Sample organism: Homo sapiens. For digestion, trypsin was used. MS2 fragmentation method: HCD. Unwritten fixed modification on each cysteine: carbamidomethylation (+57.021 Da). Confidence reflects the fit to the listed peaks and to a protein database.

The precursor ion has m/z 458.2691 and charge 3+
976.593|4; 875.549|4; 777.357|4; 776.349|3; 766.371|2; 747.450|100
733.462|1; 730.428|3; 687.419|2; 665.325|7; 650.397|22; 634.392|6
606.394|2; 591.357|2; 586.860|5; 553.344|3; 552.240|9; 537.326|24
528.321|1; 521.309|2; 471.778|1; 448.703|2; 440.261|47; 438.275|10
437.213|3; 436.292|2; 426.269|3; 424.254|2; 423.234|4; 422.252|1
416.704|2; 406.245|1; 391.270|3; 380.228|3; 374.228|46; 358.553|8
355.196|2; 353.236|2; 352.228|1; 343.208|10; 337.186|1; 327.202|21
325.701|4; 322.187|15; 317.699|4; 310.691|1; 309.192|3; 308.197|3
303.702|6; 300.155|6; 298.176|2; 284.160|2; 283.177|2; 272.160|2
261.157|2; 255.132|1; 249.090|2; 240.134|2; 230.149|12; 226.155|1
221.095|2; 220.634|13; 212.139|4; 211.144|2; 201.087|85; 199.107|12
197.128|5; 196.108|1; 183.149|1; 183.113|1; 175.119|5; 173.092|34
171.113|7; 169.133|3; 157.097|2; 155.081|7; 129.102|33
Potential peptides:
#1 AEVPTKPPLPPAR (secure)
Formula: C63H105N17O17
Share of listed intensity explained: 80%
Bonds covered: 10 of 12
Protein match: Endoplasmic reticulum mannosyl-oligosaccharide 1,2-alpha-mannosidase (MAN1B1, Q9UKM7)
Organism: Homo sapiens
Measured neutral mass: 1371.785 Da
Order taken from the database: A1-E2, P11-A12
Fragment matches:
| m/z | ion |
|---|---|
| 169.133 | int VP-CO |
| 171.113 | int PT-CO |
| 173.092 | a2 |
| 175.119 | y1 |
| 183.149 | int PL-CO |
| 197.128 | int VP |
| 199.107 | int PT |
| 201.087 | b2 |
| 211.144 | int PL |
| 212.139 | int TK-H2O |
| 220.634 | y4++ |
| 226.155 | int KP |
| 230.149 | int TK |
| 272.160 | a3 |
| 298.176 | int VPT |
| 300.155 | b3 |
| 308.197 | int PPL |
| 309.192 | int PTK-H2O |
| 325.701 | y6++ |
| 327.202 | int PTK |
| 343.208 | y3 |
| 358.553 | y10+++ |
| 374.228 | y7++ |
| 422.252 | y4-H2O |
| 423.234 | y4-NH3 |
| 424.254 | int PTKP |
| 426.269 | int VPTK |
| 436.292 | int KPPL |
| 438.275 | y8++ |
| 440.261 | y4 |
| 521.309 | int PTKPP |
| 528.321 | y10-H2O++ |
| 537.326 | y10++ |
| 553.344 | y5 |
| 586.860 | y11++ |
| 634.392 | int PTKPPL |
| 650.397 | y6 |
| 730.428 | y7-NH3 |
| 747.450 | y7 |
| 875.549 | y8 |
| 976.593 | y9 |